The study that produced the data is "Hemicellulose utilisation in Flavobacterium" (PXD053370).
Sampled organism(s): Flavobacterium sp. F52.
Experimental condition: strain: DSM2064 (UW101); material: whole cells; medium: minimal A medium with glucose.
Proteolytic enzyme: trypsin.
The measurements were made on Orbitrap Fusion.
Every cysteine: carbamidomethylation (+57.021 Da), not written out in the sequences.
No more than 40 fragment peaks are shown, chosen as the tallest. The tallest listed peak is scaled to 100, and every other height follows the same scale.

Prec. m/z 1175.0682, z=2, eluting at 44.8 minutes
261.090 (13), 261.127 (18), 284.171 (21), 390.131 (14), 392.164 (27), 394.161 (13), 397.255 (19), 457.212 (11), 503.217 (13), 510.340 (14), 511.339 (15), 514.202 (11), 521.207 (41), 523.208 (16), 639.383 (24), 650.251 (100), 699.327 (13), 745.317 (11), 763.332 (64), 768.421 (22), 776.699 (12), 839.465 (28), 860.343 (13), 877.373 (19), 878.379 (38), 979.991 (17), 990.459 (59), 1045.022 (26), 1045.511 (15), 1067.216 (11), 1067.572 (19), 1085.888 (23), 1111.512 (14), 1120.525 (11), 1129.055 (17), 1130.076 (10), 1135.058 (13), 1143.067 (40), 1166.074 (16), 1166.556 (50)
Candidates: {"M[Oxidation]IMEELNIEYDLAEELLHK": 0.98}
Mods: oxidation on M1 | Calculated mass: 2348.1280 Da | Error: -2.6 ppm | Explained intensity: 73% | Bonds covered: 14 of 18 | Residues the ladder does not order: M1-I2, E9-Y10, D11-L12, H18-K19
Assignments: 284.171 = y2, 397.255 = y3, 510.340 = y4, 639.383 = y5, 768.421 = y6, 839.465 = y7, 1067.572 = y9, 1045.022 = y17 2+, 261.127 = b2, 392.164 = b3, 521.207 = b4, 650.251 = b5, 763.332 = b6, 877.373 = b7, 990.459 = b8, 457.212 = b4-CH4SO, 745.317 = b6-H2O, 860.343 = b7-NH3, 1143.067 = parent-CH4SO 2+, 1166.074 = parent-H2O 2+, 1166.556 = parent-NH3 2+, 261.090 = int(ME), 390.131 = int(MEE), 503.217 = int(IMEE)